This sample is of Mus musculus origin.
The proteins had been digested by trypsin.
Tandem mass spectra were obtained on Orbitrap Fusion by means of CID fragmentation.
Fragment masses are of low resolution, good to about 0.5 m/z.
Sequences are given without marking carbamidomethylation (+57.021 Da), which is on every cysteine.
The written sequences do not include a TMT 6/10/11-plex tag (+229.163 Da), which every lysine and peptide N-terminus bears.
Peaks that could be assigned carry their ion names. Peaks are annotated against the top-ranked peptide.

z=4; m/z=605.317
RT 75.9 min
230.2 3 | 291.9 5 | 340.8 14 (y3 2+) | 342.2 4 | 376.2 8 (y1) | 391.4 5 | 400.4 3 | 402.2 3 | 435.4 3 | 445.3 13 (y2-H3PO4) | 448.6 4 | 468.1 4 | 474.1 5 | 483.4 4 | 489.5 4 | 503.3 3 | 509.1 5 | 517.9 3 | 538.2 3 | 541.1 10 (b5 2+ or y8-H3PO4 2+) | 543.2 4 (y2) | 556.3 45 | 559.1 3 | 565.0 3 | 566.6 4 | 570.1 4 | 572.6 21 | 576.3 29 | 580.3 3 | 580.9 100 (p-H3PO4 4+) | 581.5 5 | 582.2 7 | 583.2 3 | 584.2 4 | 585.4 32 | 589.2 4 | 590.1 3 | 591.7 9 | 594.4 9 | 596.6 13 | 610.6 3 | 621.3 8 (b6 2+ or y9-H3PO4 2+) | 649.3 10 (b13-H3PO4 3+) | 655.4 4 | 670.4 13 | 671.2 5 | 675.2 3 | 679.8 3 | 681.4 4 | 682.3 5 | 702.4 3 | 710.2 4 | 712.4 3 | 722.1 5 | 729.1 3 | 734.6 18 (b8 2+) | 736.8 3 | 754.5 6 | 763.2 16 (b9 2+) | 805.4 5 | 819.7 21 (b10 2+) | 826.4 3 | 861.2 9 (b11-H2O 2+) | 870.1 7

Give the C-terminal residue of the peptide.
K (lysine).

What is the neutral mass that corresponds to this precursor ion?
A neutral mass of 2417.239 Da follows from (m/z − 1.00728) × 4.

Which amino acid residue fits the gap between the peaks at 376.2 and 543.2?
For a gap of 167.0, the match is serine (S) with phosphorylation, with residue mass 167.0.

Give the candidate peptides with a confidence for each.
KYNTDCVQGLTHS[Phospho]K - 99%

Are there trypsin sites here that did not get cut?
Count: 1. Location: after K1.